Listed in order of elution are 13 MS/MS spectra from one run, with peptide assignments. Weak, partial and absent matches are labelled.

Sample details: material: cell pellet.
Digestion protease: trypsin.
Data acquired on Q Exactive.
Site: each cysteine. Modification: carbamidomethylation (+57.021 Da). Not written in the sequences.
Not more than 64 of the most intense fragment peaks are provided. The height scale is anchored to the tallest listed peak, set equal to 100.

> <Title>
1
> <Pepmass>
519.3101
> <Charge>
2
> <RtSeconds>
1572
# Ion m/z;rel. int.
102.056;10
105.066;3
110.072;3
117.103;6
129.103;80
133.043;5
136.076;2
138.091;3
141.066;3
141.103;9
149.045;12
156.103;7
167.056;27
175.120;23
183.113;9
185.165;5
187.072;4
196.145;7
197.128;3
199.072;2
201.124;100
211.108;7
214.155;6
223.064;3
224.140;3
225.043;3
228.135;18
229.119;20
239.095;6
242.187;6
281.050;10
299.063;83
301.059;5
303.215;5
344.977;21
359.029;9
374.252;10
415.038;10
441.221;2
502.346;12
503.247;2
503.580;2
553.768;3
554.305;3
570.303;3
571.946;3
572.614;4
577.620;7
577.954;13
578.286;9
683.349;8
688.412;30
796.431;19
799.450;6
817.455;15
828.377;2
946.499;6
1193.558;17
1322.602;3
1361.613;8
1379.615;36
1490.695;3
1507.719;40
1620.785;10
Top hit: LKLEIHER
Match confidence: 90%
Also possible: none
Marked peaks: 102.056 [immonium E]; 110.072 [immonium H]; 175.120 [y1]; 242.187 [b2]; 441.221 [y3]; 554.305 [y4]; 683.349 [y5]; 796.431 [y6]

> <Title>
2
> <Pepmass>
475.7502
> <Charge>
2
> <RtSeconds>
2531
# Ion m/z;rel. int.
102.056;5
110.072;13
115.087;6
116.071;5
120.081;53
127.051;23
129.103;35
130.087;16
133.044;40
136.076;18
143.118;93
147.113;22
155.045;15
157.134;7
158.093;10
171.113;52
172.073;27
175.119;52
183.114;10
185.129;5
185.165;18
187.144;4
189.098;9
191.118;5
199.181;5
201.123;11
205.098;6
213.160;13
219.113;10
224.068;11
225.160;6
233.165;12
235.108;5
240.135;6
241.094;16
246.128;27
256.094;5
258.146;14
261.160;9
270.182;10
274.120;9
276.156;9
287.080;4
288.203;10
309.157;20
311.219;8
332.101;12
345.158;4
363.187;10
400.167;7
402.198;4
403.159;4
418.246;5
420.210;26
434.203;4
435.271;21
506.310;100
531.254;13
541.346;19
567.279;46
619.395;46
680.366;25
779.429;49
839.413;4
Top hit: GNCIAFIR
Match confidence: 99%
Also possible: none
Marked peaks: 120.081 [immonium F]; 133.044 [immonium C(cam)]; 155.045 [b2-NH3]; 158.093 [y1-NH3]; 172.073 [b2]; 175.119 [y1]; 288.203 [y2]; 332.101 [b3]; 345.158 [int CIA]; 418.246 [y3-NH3]; 435.271 [y3]; 506.310 [y4]; 619.395 [y5]; 779.429 [y6]
Probable second peptide in the scan: AVVLFGSEK, charge 2, m/z 475.27; its peaks: 147.113 [y1]; 171.113 [b2]; 270.182 [b3]; 276.156 [y2]; 363.187 [y3]; 420.210 [y4]; 567.279 [y5]; 680.366 [y6]

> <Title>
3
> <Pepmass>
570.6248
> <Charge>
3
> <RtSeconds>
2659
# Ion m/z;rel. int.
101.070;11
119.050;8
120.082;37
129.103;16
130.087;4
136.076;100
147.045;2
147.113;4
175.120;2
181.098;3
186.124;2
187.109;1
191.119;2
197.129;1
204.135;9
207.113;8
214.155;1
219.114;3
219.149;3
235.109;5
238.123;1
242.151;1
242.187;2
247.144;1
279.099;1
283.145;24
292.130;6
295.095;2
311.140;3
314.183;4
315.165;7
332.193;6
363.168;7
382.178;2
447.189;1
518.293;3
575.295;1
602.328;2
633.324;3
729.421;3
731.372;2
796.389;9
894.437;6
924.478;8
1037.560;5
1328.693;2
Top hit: YFAYQLKYDSVQGK
Match confidence: 99%
Also possible: none
Marked peaks: 120.082 [immonium F]; 129.103 [y1-H2O]; 130.087 [y1-NH3]; 136.076 [immonium Y]; 147.113 [y1]; 186.124 [y2-H2O]; 187.109 [y2-NH3]; 191.119 [int FA-CO]; 204.135 [y2]; 207.113 [int AY-CO]; 214.155 [int QL-CO]; 219.114 [int FA]; 235.109 [int AY]; 242.151 [int QL]; 242.187 [int LK]; 279.099 [int YD]; 283.145 [a2]; 292.130 [int YQ]; 311.140 [b2]; 314.183 [y3-H2O]; 315.165 [y3-NH3]; 332.193 [y3]; 363.168 [int AYQ]; 382.178 [b3]; 518.293 [y5]; 633.324 [y6]; 796.389 [y7]; 924.478 [y8]; 1037.560 [y9]; 1328.693 [y11]

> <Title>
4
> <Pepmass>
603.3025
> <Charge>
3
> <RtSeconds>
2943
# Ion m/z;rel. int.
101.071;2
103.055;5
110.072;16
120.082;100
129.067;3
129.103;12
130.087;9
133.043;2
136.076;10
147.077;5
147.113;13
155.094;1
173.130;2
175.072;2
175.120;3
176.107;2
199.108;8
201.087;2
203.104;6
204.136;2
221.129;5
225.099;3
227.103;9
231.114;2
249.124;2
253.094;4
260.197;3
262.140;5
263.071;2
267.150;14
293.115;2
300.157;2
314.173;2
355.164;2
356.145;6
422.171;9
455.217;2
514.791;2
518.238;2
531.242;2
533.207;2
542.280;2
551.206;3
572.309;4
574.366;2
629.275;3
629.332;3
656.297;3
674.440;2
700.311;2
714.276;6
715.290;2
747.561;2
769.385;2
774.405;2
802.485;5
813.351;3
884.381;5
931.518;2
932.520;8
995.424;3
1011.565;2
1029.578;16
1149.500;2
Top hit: QFAGGVIM[Oxidation]DVTTPEQAK
Match confidence: 60%
Also possible: none
Marked peaks: 101.071 [a1]; 120.082 [immonium F]; 129.103 [y1-H2O]; 130.087 [y1-NH3]; 147.113 [y1]; 300.157 [int TTP]; 355.164 [int PEQ]; 542.280 [b6-H2O]; 572.309 [y5]; 774.405 [y7]

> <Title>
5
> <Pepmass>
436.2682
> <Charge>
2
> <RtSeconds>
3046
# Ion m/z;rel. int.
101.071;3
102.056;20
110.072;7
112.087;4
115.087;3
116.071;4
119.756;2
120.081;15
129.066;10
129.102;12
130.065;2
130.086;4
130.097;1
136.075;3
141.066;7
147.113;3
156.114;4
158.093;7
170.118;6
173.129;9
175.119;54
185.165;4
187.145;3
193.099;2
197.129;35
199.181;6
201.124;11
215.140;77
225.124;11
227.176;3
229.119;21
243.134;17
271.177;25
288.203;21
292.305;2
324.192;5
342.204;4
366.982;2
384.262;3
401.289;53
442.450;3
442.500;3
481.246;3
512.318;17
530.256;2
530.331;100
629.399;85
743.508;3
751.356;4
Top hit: ELVELLR
Match confidence: 98%
Also possible: none
Marked peaks: 102.056 [a1]; 112.087 [immonium R-NH3]; 158.093 [y1-NH3]; 175.119 [y1]; 199.181 [int LL-CO]; 201.124 [int VE-CO]; 215.140 [a2]; 225.124 [b2-H2O]; 227.176 [int LL]; 229.119 [int VE]; 243.134 [b2]; 271.177 [y2-NH3]; 288.203 [y2]; 324.192 [b3-H2O]; 342.204 [b3]; 384.262 [y3-NH3]; 401.289 [y3]; 512.318 [y4-H2O]; 530.331 [y4]; 629.399 [y5]

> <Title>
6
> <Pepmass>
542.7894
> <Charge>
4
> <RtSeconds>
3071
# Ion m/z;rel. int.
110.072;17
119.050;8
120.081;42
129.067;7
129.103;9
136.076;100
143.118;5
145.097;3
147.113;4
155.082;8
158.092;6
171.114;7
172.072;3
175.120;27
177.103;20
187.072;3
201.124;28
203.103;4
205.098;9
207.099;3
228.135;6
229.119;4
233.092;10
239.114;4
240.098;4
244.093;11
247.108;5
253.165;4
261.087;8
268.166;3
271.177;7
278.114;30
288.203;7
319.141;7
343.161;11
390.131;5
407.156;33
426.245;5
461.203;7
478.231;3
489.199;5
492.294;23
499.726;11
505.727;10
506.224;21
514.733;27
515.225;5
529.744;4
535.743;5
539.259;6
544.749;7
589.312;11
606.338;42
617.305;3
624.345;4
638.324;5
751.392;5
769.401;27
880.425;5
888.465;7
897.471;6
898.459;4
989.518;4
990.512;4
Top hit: GFVATPGLIDAHTHLVYGGSR
Match confidence: 90%
Also possible: none
Marked peaks: 110.072 [immonium H]; 120.081 [immonium F]; 136.076 [immonium Y]; 158.092 [y1-NH3]; 175.120 [y1]; 177.103 [a2]; 205.098 [b2]; 268.166 [int PGL]; 278.114 [int YGG]; 539.259 [y5]; 638.324 [y6]; 888.465 [y8]; 897.471 [y17++]; 989.518 [y9]

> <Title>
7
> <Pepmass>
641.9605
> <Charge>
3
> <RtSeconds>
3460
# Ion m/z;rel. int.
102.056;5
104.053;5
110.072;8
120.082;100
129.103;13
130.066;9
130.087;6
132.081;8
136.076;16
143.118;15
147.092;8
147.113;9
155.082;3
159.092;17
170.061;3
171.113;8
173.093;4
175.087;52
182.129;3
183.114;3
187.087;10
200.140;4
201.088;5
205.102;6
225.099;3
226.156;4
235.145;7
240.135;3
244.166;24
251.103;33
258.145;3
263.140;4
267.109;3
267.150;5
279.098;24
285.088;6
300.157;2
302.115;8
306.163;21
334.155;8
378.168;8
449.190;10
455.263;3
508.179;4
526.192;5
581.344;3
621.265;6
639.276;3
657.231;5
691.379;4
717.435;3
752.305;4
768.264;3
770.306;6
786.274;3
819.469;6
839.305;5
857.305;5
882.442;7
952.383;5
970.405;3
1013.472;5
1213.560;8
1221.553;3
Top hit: FWDYVAEMGDEHSIPK
Match confidence: 98%
Also possible: none
Marked peaks: 102.056 [immonium E]; 104.053 [immonium M]; 110.072 [immonium H]; 120.082 [immonium F]; 129.103 [y1-H2O]; 130.087 [y1-NH3]; 136.076 [immonium Y]; 143.118 [int VA-CO]; 147.113 [y1]; 159.092 [immonium W]; 171.113 [int VA]; 173.093 [int AE-CO]; 201.088 [int AE]; 225.099 [int HS]; 226.156 [y2-H2O]; 235.145 [int YV-CO]; 244.166 [y2]; 251.103 [int DY-CO]; 263.140 [int YV]; 267.109 [int EH]; 279.098 [int DY]; 300.157 [int VAE]; 302.115 [int WD]; 306.163 [a2]; 334.155 [b2]; 378.168 [int DYV]; 449.190 [b3]; 581.344 [y5]; 882.442 [y8]; 1013.472 [y9]; 1213.560 [y11]

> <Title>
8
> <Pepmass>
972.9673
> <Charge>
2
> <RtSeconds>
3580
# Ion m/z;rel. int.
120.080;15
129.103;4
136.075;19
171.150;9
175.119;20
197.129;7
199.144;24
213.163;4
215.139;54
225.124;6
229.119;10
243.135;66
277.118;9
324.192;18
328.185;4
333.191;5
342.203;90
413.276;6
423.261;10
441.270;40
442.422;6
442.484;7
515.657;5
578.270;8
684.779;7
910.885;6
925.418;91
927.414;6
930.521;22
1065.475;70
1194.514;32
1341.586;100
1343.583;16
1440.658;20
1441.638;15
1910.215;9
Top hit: EIVVVFEGM[Oxidation]PSYGGMTGR
Match confidence: 90%
Also possible: none
Marked peaks: 120.080 [immonium F]; 136.075 [immonium Y]; 171.150 [int VV-CO]; 175.119 [y1]; 199.144 [int VV]; 215.139 [a2]; 225.124 [b2-H2O]; 243.135 [b2]; 277.118 [int FE]; 324.192 [b3-H2O]; 333.191 [y3]; 342.203 [b3]; 413.276 [a4]; 423.261 [b4-H2O]; 441.270 [b4]; 578.270 [y6]; 925.418 [y9]; 1065.475 [y11-CH4SO]; 1194.514 [y12-CH4SO]; 1341.586 [y13-CH4SO]; 1440.658 [y14-CH4SO]

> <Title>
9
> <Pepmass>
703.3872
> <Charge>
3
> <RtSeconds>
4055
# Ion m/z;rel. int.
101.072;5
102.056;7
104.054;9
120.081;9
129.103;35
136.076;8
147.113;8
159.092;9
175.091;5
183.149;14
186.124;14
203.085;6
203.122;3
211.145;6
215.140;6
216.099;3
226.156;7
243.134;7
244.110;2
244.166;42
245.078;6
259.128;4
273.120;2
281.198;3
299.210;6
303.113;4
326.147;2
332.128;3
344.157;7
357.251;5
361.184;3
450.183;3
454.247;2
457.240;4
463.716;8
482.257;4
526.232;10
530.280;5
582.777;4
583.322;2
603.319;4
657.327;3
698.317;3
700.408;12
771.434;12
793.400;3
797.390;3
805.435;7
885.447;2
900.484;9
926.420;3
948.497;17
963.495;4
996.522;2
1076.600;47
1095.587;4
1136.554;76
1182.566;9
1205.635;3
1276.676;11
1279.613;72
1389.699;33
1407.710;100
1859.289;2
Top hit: GKIPIGWDEVLEAGSQALPK
Match confidence: 99%
Also possible: none
Marked peaks: 101.072 [immonium Q]; 102.056 [immonium E]; 129.103 [y1-H2O]; 147.113 [y1]; 159.092 [immonium W]; 186.124 [b2]; 226.156 [y2-H2O]; 244.166 [y2]; 281.198 [b3-H2O]; 299.210 [b3]; 357.251 [y3]; 700.408 [y7]; 771.434 [y8]; 900.484 [y9]; 996.522 [b9]; 1095.587 [b10]

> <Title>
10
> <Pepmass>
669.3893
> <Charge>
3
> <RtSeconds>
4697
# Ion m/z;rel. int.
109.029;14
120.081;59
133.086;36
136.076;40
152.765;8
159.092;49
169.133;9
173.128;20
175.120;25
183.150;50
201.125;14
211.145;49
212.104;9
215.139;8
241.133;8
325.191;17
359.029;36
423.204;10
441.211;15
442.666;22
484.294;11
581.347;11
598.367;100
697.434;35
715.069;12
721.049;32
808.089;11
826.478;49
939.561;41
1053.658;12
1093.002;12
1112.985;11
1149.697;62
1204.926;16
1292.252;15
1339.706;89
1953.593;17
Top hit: ISAGATAWVPLIEVPNLVR
Match confidence: 90%
Also possible: none
Marked peaks: 159.092 [immonium W]; 173.128 [a2]; 175.120 [y1]; 183.150 [int PL-CO]; 201.125 [b2]; 211.145 [int PL]; 212.104 [int PN]; 484.294 [y4-NH3]; 581.347 [y5-NH3]; 598.367 [y5]; 697.434 [y6]; 826.478 [y7]; 939.561 [y8]; 1149.697 [y10]

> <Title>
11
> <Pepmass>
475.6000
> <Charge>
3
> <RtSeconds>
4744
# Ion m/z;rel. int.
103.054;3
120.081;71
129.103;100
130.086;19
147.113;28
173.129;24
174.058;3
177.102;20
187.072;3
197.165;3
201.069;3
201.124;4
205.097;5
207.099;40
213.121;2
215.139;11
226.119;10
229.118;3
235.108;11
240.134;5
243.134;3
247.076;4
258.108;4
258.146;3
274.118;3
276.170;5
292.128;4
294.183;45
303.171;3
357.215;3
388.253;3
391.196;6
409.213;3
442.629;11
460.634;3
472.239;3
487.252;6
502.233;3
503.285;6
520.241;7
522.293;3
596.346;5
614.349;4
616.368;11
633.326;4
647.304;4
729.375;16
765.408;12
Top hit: GFSIFGSILDAAVK
Match confidence: 90%
Also possible: none
Marked peaks: 120.081 [immonium F]; 129.103 [y1-H2O]; 130.086 [y1-NH3]; 147.113 [y1]; 177.102 [a2]; 205.097 [b2]; 240.134 [int GSI-H2O]; 258.108 [int DAA]; 258.146 [int GSI]; 274.118 [b3-H2O]; 292.128 [b3]; 388.253 [y4]; 503.285 [y5]; 616.368 [y6]

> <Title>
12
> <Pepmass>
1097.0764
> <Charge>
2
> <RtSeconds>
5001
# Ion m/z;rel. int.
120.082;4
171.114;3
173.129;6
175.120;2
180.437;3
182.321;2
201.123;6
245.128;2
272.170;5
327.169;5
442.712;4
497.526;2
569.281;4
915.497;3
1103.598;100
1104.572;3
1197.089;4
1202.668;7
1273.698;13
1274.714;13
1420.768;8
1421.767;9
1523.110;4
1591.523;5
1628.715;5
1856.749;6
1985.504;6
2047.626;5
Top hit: SISGLEDAFAVPFVQNVFPR
Match confidence: 90%
Also possible: none
Marked peaks: 120.082 [immonium F]; 171.114 [int GL]; 173.129 [a2]; 175.120 [y1]; 201.123 [b2]; 245.128 [int PF]; 272.170 [y2]; 327.169 [b4-H2O]; 1103.598 [y9]; 1202.668 [y10]; 1273.698 [y11]; 1420.768 [y12]; 1421.767 [y12 M+1]

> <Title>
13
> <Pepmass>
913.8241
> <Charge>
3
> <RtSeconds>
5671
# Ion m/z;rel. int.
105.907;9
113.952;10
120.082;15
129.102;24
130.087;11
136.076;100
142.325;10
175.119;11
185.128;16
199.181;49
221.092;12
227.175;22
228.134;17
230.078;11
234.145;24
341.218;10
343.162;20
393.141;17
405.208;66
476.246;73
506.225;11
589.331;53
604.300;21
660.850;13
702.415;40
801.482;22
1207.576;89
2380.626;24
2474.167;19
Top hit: YGVSTEKELEAIINDYLVLLAGNSK
Match confidence: 90%
Also possible: none
Marked peaks: 129.102 [y1-H2O]; 130.087 [y1-NH3]; 136.076 [immonium Y]; 185.128 [int AI]; 199.181 [int II-CO]; 221.092 [b2]; 227.175 [int II]; 228.134 [int IN]; 230.078 [int ND]; 234.145 [y2]; 341.218 [int IIN]; 343.162 [int IND]; 393.141 [int NDY]; 405.208 [y4]; 476.246 [y5]; 506.225 [int INDY]; 589.331 [y6]; 604.300 [b11++]; 702.415 [y7]; 801.482 [y8]; 1207.576 [b11]